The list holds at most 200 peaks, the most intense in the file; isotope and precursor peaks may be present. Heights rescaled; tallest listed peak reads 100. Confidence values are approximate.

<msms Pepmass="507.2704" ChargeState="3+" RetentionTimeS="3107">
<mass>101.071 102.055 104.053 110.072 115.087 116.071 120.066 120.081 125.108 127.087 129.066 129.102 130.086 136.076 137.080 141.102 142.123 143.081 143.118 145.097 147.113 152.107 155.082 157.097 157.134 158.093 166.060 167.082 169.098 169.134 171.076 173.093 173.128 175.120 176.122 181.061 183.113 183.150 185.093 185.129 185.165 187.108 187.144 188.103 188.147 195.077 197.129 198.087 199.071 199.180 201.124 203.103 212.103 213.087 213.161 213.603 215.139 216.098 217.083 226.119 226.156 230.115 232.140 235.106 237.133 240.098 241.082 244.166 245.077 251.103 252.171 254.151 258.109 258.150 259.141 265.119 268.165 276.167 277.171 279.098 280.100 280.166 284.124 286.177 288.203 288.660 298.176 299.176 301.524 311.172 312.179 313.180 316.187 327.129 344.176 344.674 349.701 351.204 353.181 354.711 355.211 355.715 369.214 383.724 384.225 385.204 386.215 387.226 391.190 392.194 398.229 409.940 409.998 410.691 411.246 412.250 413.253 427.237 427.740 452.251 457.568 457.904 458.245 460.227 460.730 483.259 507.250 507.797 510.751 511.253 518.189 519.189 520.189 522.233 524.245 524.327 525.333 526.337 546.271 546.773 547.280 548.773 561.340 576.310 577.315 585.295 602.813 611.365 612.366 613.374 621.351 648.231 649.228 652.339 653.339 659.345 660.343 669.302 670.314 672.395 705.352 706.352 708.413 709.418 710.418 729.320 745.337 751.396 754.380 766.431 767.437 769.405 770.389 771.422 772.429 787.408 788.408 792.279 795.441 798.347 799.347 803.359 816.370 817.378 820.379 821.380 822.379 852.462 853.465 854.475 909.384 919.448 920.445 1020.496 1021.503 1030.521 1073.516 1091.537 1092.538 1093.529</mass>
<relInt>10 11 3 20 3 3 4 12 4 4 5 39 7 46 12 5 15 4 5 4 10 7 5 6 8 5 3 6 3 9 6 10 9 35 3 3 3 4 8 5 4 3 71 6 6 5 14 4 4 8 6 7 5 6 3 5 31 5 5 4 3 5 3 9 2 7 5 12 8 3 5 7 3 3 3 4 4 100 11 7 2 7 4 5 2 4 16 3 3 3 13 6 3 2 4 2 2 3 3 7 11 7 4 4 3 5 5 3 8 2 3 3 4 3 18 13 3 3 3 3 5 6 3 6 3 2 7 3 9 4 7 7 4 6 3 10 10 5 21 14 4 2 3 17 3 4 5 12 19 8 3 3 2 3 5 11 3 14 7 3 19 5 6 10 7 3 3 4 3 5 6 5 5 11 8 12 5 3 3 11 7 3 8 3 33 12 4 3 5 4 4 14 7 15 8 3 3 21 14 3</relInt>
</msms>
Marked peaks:
| m/z | ion |
|---|---|
| 102.055 | imm. E |
| 158.093 | y1-NH3 |
| 175.120 | y1 |
| 176.122 | y1 isotope |
| 187.144 | a2 |
| 188.147 | a2 isotope |
| 197.129 | b2-H2O |
| 215.139 | b2 |
| 259.141 | y2-NH3 |
| 268.165 | TIA-H2O internal |
| 276.167 | y2 |
| 277.171 | y2 isotope |
| 286.177 | TIA internal |
| 288.660 | y5++ |
| 298.176 | b3-H2O |
| 299.176 | b3-H2O isotope |
| 316.187 | b3 |
| 344.176 | y6-H2O++ |
| 344.674 | y6-H2O++ isotope |
| 353.181 | y6++ |
| 387.226 | TTIA internal |
| 391.190 | y3 |
| 392.194 | y3 isotope |
| 410.691 | y7++ |
| 460.227 | y8++ |
| 460.730 | y8++ isotope |
| 510.751 | y9++ |
| 511.253 | y9++ isotope |
| 546.271 | y10++ |
| 546.773 | y10++ isotope |
| 576.310 | y5 |
| 577.315 | y5 isotope |
| 602.813 | y11++ |
| 653.339 | y12++ |
| 705.352 | y6 |
| 706.352 | y6 isotope |
| 803.359 | y7-NH3 |
| 820.379 | y7 |
| 821.380 | y7 isotope |
| 822.379 | y7 2nd isotope |
| 919.448 | y8 |
| 920.445 | y8 isotope |
| 1020.496 | y9 |
| 1021.503 | y9 isotope |
| 1073.516 | y10-H2O |
| 1091.537 | y10 |
| 1092.538 | y10 isotope |
ID: LTTIATVDEGKDTR
P(correct): 0.99
Formula: C63H110N18O25 | Monoisotopic mass: 1518.7890 Da | Error: +0.3 ppm | Backbone bonds with an ion: 11 of 13 | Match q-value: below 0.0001 | Order not shown by the fragments: L1-T2, G10-K11
Likely co-fragmented peptide: QEYDESGPSIVHR (3+), giving b2 258.109, y2 312.179, y3 411.246, y4 524.327, y5 611.365, y6 708.413

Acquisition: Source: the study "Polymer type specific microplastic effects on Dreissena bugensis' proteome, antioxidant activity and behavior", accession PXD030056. Sampled organism(s): Dreissena rostriformis bugensis. Conditions of this sample: material: digestive gland. The protease used was trypsin. Instrument of acquisition: Q Exactive HF-X.